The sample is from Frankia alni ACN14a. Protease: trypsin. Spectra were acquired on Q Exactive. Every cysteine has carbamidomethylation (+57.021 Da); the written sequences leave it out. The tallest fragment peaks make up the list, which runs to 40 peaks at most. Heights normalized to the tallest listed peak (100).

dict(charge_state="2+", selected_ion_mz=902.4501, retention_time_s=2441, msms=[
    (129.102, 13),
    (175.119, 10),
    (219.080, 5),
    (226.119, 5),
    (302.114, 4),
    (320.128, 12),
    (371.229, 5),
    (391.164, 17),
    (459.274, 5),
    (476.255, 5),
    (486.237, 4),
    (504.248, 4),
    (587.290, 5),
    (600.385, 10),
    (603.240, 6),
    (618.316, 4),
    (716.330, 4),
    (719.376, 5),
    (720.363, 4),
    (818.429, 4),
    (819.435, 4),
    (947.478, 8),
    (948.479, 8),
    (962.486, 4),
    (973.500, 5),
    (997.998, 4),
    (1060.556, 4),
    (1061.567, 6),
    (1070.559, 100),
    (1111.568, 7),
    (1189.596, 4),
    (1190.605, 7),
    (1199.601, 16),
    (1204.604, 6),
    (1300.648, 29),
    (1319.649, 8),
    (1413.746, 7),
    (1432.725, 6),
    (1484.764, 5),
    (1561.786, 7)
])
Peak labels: y_1+ +R 175.12, y_5+ 600.39, y_10+ 973.50, y_11+ +P 1070.56, y_12+ +E 1199.60, y_13+ +T 1300.65, y_14+ +L 1413.75, y_15+ +A 1484.76, b_3+ +ATM[Oxidation] 320.13, b_4+ +A 391.16, b_5+ +L 504.25, b_3-H2O+ 302.11, b_5-H2O+ 486.24, b_6-H2O+ 587.29, b_7-H2O+ 716.33, a_5+ 476.26, int(M[Oxidation]A) 219.08
Peptide: ATM[Oxidation]ALTEPGGGSDLQALR, fairly high, 90%
Chemical formula: C74H126N22O28S
Monoisotopic mass: 1802.8833 Da
Matched intensity: 64%
Backbone bonds with an ion: 8 of 17
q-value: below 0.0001
Protein's organism: Frankia alni
Observed mass: 1802.886 Da
Likely also present: LKELEEIEVTGGTEVR, charge 2, m/z 901.48; its peaks: b_3+ 371.23, y_6+ 618.32, y_9+ 947.48, y_10+ 1060.56